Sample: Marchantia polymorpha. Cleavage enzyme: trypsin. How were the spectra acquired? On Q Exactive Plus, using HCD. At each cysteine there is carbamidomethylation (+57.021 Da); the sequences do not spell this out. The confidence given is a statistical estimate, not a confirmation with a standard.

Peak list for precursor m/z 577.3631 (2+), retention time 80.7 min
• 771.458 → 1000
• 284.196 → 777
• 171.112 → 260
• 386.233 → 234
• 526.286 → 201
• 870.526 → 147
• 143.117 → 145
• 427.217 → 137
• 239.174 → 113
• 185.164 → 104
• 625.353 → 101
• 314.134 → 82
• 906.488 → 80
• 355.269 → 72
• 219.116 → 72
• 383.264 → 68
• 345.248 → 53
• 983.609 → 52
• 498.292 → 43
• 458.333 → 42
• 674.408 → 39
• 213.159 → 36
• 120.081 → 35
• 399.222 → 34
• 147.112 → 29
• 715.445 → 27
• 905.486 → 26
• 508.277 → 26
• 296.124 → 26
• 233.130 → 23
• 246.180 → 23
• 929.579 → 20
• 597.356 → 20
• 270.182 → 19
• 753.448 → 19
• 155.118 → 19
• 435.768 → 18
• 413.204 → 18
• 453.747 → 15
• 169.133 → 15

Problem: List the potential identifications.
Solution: GLLVPSEIVVK (confidence 99%)

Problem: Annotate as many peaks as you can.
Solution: y1 +K at 147.112 | y2 +V at 246.180 | y3 +V at 345.248 | y4 +I at 458.333 | y6 +SE at 674.408 | y7 +P at 771.458 | y7++ at 386.233 | y8 +V at 870.526 | y8++ at 435.768 | y9 +L at 983.609 | b2 +GL at 171.112 | b3 +L at 284.196 | b4 +V at 383.264 | y7-H2O at 753.448 | a2 at 143.117 | a4 at 355.269 | int(LV-CO) at 185.164 | int(LV) at 213.159 | int(PSE-H2O) at 296.124 | int(PSE) at 314.134 | int(VPSE) at 413.204 | int(PSEI) at 427.217 | int(PSEIV) at 526.286 | int(PSEIVV) at 625.353

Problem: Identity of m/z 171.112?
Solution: That peak, m/z 171.112, is b2: the first 2 residues (GL), charge 1+.

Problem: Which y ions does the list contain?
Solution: y1, y2, y3, y4, y6, y7, y8 and y9.